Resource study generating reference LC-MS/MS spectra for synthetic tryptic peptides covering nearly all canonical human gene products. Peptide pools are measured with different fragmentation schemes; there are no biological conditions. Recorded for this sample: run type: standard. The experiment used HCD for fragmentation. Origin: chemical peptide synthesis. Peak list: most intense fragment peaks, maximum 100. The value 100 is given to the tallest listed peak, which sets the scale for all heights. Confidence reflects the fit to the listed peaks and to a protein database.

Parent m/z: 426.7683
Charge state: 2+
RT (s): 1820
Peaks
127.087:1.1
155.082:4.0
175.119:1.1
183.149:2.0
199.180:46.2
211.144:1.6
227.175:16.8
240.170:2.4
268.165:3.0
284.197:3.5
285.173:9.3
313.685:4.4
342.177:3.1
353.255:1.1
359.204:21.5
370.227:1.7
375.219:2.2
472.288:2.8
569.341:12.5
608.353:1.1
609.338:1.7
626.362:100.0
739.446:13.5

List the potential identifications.
ILGPIPSR
Estimated probability: 99%

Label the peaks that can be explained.
175.119: y1, 359.204: y3, 472.288: y4, 569.341: y5, 285.173: y5++, 626.362: y6, 313.685: y6++, 739.446: y7, 370.227: y7++, 227.175: b2, 284.197: b3, 342.177: y3-NH3, 608.353: y6-H2O, 609.338: y6-NH3, 199.180: a2, 127.087: int(GP-CO), 155.082: int(GP), 183.149: int(PI-CO), 211.144: int(PI), 268.165: int(LGP)